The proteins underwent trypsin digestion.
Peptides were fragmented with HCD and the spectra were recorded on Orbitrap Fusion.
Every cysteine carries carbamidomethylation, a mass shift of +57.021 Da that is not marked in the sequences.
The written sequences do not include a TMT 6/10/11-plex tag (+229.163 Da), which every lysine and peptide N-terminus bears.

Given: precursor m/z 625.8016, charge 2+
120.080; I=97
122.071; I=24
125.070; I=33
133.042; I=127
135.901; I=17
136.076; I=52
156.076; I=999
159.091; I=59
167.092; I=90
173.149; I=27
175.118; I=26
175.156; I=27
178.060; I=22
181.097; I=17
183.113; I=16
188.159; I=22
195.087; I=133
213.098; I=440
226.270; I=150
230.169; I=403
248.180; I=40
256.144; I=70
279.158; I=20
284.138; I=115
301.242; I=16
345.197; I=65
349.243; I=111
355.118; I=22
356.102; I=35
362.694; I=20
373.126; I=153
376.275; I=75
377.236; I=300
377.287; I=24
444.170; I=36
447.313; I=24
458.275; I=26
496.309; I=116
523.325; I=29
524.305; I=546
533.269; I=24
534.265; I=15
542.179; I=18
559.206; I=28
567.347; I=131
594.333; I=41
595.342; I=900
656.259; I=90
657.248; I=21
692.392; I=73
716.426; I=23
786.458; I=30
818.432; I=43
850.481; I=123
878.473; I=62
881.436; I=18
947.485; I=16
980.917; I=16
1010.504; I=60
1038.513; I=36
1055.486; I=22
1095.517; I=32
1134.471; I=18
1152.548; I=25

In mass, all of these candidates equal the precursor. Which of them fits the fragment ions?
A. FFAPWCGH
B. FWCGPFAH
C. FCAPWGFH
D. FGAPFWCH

FFAPWCGH, candidate A. In terms of matched b and y ions, the counts are 12 for A, 3 for B, 3 for C and 3 for D.

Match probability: 0.99
Peak annotations: 120.08 F immonium; 133.04 C(cam) immonium; 156.08 y1; 159.09 W immonium; 195.09 y2-18; 213.10 y2; 230.17 tag ion; 256.14 internal PW-28; 284.14 internal PW; 349.24 a1; 355.12 y3-18; 373.13 y3; 377.24 b1; 444.17 internal PWC; 496.31 a2; 524.31 b2; 559.21 y4; 567.35 a3; 595.34 b3; 656.26 y5; 692.39 b4; 850.48 a5; 878.47 b5; 1010.50 a6; 1038.51 b6; 1095.52 b7